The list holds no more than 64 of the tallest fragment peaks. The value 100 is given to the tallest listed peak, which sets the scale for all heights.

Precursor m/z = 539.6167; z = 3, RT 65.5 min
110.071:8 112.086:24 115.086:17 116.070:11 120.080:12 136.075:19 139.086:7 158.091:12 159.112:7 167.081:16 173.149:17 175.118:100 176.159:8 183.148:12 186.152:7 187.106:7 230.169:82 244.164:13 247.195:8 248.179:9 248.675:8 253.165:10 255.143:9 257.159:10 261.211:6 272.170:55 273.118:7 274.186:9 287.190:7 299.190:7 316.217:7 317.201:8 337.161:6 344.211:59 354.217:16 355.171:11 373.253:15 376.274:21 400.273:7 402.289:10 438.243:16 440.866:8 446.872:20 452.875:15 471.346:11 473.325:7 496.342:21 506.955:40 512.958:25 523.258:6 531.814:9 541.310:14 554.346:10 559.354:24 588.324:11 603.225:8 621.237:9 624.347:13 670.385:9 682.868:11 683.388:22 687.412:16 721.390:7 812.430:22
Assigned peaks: 112.086 imm R-17 | 158.091 y1-17 | 175.118 y1 | 230.169 whole tag | 255.143 y2-17 | 272.170 y2 | 316.217 a1 | 344.211 b1 | 354.217 y6-98^2+ | 438.243 y4-98 | 506.955 precursor-98^3+ | 541.310 b7^2+ | 554.346 b3 | 588.324 y10-98^2+ | 624.347 b9-98^2+ | 683.388 b4 | 812.430 b5
Candidate: (tmt)-NPLEELRPS(ph)PR (prob. 99%)
Mods: a TMT 6/10/11-plex tag on the N-terminus and phosphorylation on S9; Molecular formula: C64[13C]4H115N19[15N]O23P; Monoisotopic mass: 1615.8286 Da; Intensity explained: 49%; Bond coverage: 7 of 10; Taxon: Homo sapiens; Neutral mass: 1615.828 Da; Order taken from the database: P2-L3, L6-R7, P8-S9

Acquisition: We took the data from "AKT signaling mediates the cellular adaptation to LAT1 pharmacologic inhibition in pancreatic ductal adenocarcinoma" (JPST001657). Sample organism: Homo sapiens. Protease: trypsin. The experiment used Q Exactive as its mass spectrometer.